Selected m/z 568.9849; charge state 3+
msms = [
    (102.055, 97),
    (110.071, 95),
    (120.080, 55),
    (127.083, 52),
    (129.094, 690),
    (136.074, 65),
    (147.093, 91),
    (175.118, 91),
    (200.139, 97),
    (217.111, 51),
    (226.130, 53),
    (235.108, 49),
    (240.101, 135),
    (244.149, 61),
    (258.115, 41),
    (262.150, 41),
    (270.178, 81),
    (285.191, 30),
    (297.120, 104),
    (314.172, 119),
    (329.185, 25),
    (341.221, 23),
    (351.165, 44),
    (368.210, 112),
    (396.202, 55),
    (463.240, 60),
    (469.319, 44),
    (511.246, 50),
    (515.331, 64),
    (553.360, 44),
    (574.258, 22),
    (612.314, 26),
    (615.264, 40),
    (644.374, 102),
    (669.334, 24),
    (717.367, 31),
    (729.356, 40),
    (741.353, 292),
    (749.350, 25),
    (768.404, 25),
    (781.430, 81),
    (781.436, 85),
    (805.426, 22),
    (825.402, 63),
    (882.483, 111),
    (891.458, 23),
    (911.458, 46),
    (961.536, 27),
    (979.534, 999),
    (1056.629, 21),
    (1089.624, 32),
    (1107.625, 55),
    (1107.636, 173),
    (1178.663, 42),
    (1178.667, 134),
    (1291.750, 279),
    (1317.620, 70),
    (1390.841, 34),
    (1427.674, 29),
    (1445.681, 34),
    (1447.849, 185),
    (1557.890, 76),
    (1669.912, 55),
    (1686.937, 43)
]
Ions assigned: {"102.055": "a(1)", "110.071": "Imm-H", "175.118": "y(1)", "200.139": "internal AK", "240.101": "b(2)-18", "297.120": "b(3)-18", "314.172": "y(5)-17^2", "341.221": "internal NII", "515.331": "y(4)", "644.374": "y(5)", "781.430": "y(6)", "882.483": "y(7)", "961.536": "y(8)-18", "979.534": "y(8)", "1089.624": "y(9)-18", "1107.625": "y(9)", "1178.663": "y(10)", "1291.750": "y(11)", "1390.841": "y(12)", "1447.849": "y(13)", "1557.890": "y(14)-18"}
Suggested sequence: EQGVLAKPTHENIIR, probability 0.99
Modified residues: none
Formula: C74H125N23O23
Explained intensity: 48%
Bond coverage: 11 of 14
Residues the ladder does not order: E1-Q2, N12-I14

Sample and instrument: The digest was prepared with trypsin.